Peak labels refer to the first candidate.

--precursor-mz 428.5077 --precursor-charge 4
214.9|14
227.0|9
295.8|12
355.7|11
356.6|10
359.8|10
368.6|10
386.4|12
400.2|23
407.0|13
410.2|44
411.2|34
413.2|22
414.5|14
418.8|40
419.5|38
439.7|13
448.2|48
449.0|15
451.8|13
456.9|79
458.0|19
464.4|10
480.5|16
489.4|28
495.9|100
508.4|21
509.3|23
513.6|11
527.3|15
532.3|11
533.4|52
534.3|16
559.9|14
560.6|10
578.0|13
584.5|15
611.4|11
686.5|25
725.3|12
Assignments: 456.9 is y8++ | 578.0 is y10++ +EI | 495.9 is y13+++ +KSD | 533.4 is y14+++ +L | 686.5 is b6 | 400.2 is b7++ +I | 464.4 is b8++ +Q | 513.6 is y9++ or y4
Possible peptides: {"LLKSDEIQSALRLPK": 0.95}
Molecular formula: C76H135N21O23
Calculated mass: 1710.0040 Da
Matched intensity: 35%
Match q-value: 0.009

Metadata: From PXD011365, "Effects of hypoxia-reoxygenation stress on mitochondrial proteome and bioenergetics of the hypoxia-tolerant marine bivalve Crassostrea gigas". This sample is of Magallana gigas origin. Protease used: trypsin. The data were collected using CID fragmentation. Low-resolution MS/MS; allow 0.5 m/z on fragment masses.